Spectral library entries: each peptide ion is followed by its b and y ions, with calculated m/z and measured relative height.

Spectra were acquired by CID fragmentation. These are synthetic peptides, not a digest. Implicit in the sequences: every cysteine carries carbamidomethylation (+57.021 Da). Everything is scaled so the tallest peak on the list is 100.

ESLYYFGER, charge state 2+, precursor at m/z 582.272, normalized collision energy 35
175.119 2 y_1
217.082 2 b_2
304.162 3 y_2
330.166 3 b_3
361.183 41 y_3
417.693 5 y_6 2+
474.235 6 y_7 2+
493.229 5 b_4
508.251 82 y_4
517.751 2 y_8 2+
656.293 4 b_5
671.315 100 y_5
803.361 3 b_6
834.378 34 y_6
947.462 8 y_7

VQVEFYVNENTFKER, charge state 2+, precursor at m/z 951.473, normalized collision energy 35
304.162 4 y_2
327.203 4 b_3
432.257 9 y_3
456.245 5 b_4
568.788 2 y_9 2+
579.325 10 y_4
603.314 5 b_5
650.320 10 y_10 2+
680.373 13 y_5
723.854 18 y_11 2+
766.377 14 b_6
788.376 24 y_12 2+
794.416 35 y_6
837.910 62 y_13 2+
864.417 2 b_14 2+
865.445 12 b_7
901.939 8 y_14 2+
923.458 22 y_7
979.488 1 b_8
1037.501 100 y_8
1108.531 7 b_9
1136.569 69 y_9
1222.574 2 b_10
1299.633 80 y_10
1323.622 3 b_11
1446.701 43 y_11
1470.690 2 b_12
1575.744 23 y_12
1598.785 2 b_13
1674.812 17 y_13
1727.828 7 b_14

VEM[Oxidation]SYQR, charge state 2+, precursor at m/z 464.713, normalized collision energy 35
175.119 10 y_1
229.118 32 b_2
277.140 2 y_4 2+
303.178 12 y_2
350.658 22 y_5 2+
376.154 14 b_3
415.179 22 y_6 2+
553.273 43 y_4
626.249 4 b_5
700.308 100 y_5
754.308 7 b_6
829.351 9 y_6